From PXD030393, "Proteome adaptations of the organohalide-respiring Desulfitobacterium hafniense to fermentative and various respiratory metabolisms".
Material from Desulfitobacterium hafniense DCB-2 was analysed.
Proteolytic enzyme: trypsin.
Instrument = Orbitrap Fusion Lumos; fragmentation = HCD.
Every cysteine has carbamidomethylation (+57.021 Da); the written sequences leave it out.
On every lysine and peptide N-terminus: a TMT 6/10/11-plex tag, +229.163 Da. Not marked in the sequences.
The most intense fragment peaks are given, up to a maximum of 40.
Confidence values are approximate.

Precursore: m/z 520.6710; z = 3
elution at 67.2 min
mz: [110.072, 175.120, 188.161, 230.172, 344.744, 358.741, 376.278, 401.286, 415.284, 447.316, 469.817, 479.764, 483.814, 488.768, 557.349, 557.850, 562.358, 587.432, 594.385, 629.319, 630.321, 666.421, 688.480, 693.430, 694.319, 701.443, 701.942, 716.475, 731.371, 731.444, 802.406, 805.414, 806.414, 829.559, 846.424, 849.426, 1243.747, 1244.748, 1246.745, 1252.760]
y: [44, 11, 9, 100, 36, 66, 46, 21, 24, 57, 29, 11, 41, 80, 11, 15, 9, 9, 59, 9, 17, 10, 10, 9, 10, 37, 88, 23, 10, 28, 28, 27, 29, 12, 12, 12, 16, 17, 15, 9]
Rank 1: KEIHFAK (prob. 99%)
Modified residues: only the fixed ones | Elemental formula: C65[13C]12H125N14[15N]3O16 | Calculated monoisotopic mass: 1558.9804 Da | Mass error: +6.9 ppm | Source protein: Nuclease SbcCD subunit D (sbcD, B8FW37) | Position in protein: 262-268 | Species: Desulfitobacterium hafniense | Precursor neutral mass: 1558.991 Da | Order not shown by the fragments: none
Peak assignments:
110.072 → immonium H
230.172 → intact tag
358.741 → b2++
376.278 → y1
415.284 → b3++
447.316 → y2
483.814 → b4++
557.349 → b5++
587.432 → b1
594.385 → y3
688.480 → a2
716.475 → b2
731.444 → y4
829.559 → b3